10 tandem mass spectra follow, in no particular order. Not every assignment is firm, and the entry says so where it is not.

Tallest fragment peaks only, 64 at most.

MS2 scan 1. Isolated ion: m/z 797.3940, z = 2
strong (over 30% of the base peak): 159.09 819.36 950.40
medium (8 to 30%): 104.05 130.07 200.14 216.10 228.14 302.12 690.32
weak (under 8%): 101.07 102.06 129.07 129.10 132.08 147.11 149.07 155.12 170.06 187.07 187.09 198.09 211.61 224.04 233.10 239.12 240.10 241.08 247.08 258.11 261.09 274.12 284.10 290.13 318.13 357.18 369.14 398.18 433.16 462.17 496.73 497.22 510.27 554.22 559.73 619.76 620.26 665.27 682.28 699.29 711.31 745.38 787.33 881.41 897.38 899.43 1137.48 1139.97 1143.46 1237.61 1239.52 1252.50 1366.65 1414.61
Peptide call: no confident match

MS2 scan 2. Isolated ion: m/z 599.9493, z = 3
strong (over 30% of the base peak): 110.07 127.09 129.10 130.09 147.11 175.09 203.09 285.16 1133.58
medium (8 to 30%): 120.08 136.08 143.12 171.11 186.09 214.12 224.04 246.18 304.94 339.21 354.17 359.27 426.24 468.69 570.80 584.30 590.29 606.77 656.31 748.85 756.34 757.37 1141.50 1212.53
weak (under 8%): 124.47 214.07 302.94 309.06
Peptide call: AMVNAVAGANE(+14.02)GDHHYK
Assignment confidence: 80%
Also possible: -
Interpreted peaks:
110.07  H immonium
129.10  y1-H2O
130.09  y1-NH3
136.08  Y immonium
143.12  int. AV-CO
147.11  y1
171.11  int. AV
175.09  a2
186.09  int. NA
203.09  b2
214.12  int. VN
285.16  int. VNA
584.30  y4
606.77  y11^2
656.31  y12^2
748.85  y14^2
756.34  y6
1141.50  y10
1212.53  y11

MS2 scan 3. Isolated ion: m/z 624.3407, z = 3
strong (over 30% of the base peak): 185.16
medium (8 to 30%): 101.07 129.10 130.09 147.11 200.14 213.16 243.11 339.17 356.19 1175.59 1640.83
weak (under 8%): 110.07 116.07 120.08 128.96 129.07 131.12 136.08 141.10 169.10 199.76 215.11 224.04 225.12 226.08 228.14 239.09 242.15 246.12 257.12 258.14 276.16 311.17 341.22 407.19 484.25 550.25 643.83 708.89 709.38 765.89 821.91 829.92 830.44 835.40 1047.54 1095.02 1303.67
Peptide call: VIQNIQQIVREE(+14.02)MEK
Assignment confidence: 70%
Also possible: VIQNIQQIVRE(+14.02)EMEK (confidence 10%); VIQNIQQIVR(+14.02)EEMEK (confidence 10%)
The site of the modification is ambiguous.
Interpreted peaks under the best match:
101.07  Q immonium
129.10  y1-H2O
130.09  y1-NH3
147.11  y1
185.16  a2
200.14  int. NI-CO
213.16  b2
215.11  int. QN-CO
228.14  int. NI
242.15  int. IQ
243.11  int. QN
257.12  int. QQ
258.14  y2-H2O
276.16  y2
341.22  b3
356.19  int. IQN
407.19  y3
484.25  int. QNIQ
550.25  y4
643.83  y10-NH3^2
708.89  y11^2
765.89  y12^2
829.92  y13^2
835.40  y6
1047.54  y8
1175.59  y9
1303.67  y10
1640.83  y13-H2O

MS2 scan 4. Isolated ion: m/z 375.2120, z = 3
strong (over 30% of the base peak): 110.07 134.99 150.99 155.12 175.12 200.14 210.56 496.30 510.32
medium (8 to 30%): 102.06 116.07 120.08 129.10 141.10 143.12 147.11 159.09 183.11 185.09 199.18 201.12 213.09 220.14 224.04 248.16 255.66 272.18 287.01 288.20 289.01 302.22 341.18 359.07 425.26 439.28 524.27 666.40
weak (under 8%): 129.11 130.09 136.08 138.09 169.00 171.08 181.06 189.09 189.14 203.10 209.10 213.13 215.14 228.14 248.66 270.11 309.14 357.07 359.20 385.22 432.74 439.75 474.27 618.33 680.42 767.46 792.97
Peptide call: NIE(+14.02)SGIAHIR
Assignment confidence: 60%
Also possible: NIESGIAHIR(+14.02) (confidence 15%)
The site of the modification is ambiguous.
Interpreted peaks under the best match:
110.07  H immonium
129.11  R immonium
175.12  y1
200.14  a2
213.13  y3^2
228.14  b2
248.66  y4^2
288.20  y2
425.26  y3
439.75  y8-H2O^2
496.30  y4
666.40  y6

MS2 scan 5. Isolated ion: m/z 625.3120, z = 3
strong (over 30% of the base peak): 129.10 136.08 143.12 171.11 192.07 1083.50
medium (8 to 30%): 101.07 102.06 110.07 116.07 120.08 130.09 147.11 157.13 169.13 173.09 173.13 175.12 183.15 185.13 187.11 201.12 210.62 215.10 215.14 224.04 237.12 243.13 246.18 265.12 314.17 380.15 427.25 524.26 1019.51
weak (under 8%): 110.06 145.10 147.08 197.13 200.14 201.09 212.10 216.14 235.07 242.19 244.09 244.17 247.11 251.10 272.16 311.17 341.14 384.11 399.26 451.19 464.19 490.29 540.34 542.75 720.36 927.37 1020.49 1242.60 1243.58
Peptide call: VATYDLKPE(+14.02)M(+15.99)SAYEVK
Assignment confidence: 20%
Also possible: VATYDLKPEM(+15.99)SAYE(+14.02)VK (confidence 20%)
The site of the modification is ambiguous.
Interpreted peaks under the best match:
102.06  E immonium
129.10  y1-H2O
130.09  y1-NH3
136.08  Y immonium
143.12  a2
147.11  y1
171.11  b2
244.17  a3
246.18  y2
272.16  b3
380.15  int. TYD
451.19  int. ATYD
720.36  y12^2
1019.51  y9-CH4SO
1083.50  y9

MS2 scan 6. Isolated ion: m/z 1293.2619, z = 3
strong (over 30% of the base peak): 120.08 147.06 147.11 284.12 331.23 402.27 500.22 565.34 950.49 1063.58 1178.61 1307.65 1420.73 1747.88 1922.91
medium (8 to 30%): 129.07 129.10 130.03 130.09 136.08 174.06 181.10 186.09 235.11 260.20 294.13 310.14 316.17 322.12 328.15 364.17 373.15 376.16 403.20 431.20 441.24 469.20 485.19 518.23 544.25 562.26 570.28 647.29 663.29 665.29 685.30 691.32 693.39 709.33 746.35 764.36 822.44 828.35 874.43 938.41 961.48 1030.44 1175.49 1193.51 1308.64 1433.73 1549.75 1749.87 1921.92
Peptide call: GQW[+3.9949]SVFC[+71.0371]FYPADFSFVC[+71.0371]PTELEDLQEQYAALK
Assignment confidence: 40%
Also possible: -
Interpreted peaks:
120.08  F immonium
129.10  y1-H2O
130.09  y1-NH3
136.08  Y immonium
147.11  y1
186.09  b2
235.11  int. FS
260.20  y2
284.12  int. PAD
294.13  int. FC[+71.0371]-CO
310.14  int. PTE-H2O
322.12  int. FC[+71.0371]
328.15  int. PTE
331.23  y3
373.15  int. C[+71.0371]PT
376.16  b3
402.27  y4
441.24  int. PTEL
485.19  int. C[+71.0371]FY
518.23  int. PADFS
544.25  b5-H2O
562.26  b5
565.34  y5
570.28  int. PTELE
665.29  int. PADFSF
685.30  int. PTELED
691.32  b6-H2O
693.39  y6
709.33  b6
822.44  y7
874.43  y15^2
950.49  y8
961.48  y16^2
1030.44  b8
1063.58  y9
1175.49  b9-H2O
1178.61  y10
1193.51  b9
1307.65  y11
1420.73  y12
1747.88  y15
1921.92  y16

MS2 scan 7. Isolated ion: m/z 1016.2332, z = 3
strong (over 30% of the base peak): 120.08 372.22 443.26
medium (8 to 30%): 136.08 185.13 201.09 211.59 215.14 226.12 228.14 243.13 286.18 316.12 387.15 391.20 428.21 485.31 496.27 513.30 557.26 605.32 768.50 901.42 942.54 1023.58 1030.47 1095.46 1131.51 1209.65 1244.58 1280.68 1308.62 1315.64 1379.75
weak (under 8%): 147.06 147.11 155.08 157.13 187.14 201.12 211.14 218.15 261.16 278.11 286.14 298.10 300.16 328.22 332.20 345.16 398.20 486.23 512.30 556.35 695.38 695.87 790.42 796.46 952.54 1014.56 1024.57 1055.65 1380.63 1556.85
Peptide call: TLISNPVNIADAVAEADLLIC[+71.0371]AVLIPGAKA
Assignment confidence: 90%
Also possible: -
Interpreted peaks:
187.14  a2
201.12  y2-NH3
215.14  b2
218.15  y2
328.22  b3
443.26  y5
556.35  y6
768.50  y8
952.54  b9
1023.58  b10
1209.65  b12
1379.75  b14

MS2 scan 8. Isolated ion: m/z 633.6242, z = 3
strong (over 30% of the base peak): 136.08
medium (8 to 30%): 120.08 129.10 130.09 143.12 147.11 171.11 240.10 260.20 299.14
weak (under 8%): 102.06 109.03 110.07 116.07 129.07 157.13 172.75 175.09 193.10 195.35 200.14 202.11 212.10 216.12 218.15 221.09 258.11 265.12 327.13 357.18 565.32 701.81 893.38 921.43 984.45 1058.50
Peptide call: IGYYTQDHSE(+14.02)MNGELK
Assignment confidence: 20%
Also possible: IGYYTQDHSEMNGE(+14.02)LK (confidence 20%)
The site of the modification is ambiguous.
Interpreted peaks under the best match:
102.06  E immonium
110.07  H immonium
129.10  y1-H2O
130.09  y1-NH3
136.08  Y immonium
143.12  a2
147.11  y1
171.11  b2
193.10  int. GY-CO
221.09  int. GY
260.20  y2
265.12  int. YT
299.14  int. YY-CO
327.13  int. YY
701.81  y12^2
893.38  y15^2
921.43  y8
1058.50  y9

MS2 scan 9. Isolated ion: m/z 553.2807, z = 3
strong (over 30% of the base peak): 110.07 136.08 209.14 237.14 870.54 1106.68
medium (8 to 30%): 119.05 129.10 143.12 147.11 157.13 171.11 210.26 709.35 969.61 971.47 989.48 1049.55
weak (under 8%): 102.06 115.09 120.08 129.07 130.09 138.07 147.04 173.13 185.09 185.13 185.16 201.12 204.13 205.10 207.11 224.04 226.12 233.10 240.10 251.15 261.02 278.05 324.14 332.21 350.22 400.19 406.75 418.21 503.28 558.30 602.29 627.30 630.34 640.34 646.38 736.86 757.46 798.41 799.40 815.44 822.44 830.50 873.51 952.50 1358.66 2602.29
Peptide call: PAESIEISSNSPEIGK
Assignment confidence: 55%
Also possible: -
Interpreted peaks:
102.06  E immonium
129.10  y1-H2O
130.09  y1-NH3
147.11  y1
204.13  y2
627.30  b6
630.34  y6
736.86  y14-NH3^2

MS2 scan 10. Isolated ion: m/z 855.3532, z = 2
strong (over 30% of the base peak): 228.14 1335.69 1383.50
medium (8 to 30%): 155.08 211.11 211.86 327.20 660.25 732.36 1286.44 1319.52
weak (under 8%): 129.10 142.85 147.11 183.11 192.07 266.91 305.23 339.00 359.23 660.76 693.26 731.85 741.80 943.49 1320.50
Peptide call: LNVPGMTEC[+71.0371]PSC[+71.0371]GEM
Assignment confidence: 55%
Also possible: -
Interpreted peaks:
155.08  int. PG
211.11  b2-NH3
228.14  b2
327.20  b3
1286.44  y11
1383.50  y12

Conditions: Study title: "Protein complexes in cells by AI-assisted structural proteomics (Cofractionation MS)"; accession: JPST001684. Sample from Bacillus subtilis subsp. subtilis str. 168. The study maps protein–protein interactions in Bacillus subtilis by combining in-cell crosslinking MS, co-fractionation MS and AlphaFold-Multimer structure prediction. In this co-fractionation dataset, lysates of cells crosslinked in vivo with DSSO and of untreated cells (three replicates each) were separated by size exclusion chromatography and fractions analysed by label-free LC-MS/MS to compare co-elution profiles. The protease used was trypsin. MS/MS acquired on Q Exactive.